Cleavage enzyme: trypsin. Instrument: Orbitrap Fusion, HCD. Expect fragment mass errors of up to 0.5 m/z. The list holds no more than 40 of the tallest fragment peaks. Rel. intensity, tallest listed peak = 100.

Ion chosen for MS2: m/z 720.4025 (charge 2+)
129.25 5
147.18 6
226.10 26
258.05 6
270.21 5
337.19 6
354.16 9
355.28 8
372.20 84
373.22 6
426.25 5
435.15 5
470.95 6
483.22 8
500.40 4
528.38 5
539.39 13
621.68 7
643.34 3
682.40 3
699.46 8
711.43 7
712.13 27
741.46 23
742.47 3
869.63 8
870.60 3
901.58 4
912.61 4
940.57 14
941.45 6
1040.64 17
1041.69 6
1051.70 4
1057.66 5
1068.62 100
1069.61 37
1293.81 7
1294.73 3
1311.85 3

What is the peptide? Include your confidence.
RVVAISDQAQPQK
Confidence: 99%

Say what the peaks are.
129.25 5 unknown
147.18 6 y1
226.10 26 unknown
258.05 6 unknown
270.21 5 unknown
337.19 6 b3-H2O
354.16 9 y3-H2O
355.28 8 unknown
372.20 84 y3
373.22 6 y3 iso1
426.25 5 b4
435.15 5 unknown
470.95 6 b9(2+)
483.22 8 y4-NH3
500.40 4 y4
528.38 5 unknown
539.39 13 b5
621.68 7 unknown
643.34 3 unknown
682.40 3 y6-NH3
699.46 8 y6
711.43 7 parent-H2O(2+)
712.13 27 unknown
741.46 23 b7
742.47 3 b7 iso1
869.63 8 b8
870.60 3 b8 iso1
901.58 4 y8
912.61 4 a9
940.57 14 b9
941.45 6 b9 iso1
1040.64 17 a10
1041.69 6 unknown
1051.70 4 b10-NH3
1057.66 5 unknown
1068.62 100 b10
1069.61 37 b10 iso1
1293.81 7 b12
1294.73 3 b12 iso1
1311.85 3 unknown

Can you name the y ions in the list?
y1, y3, y4, y6 and y8.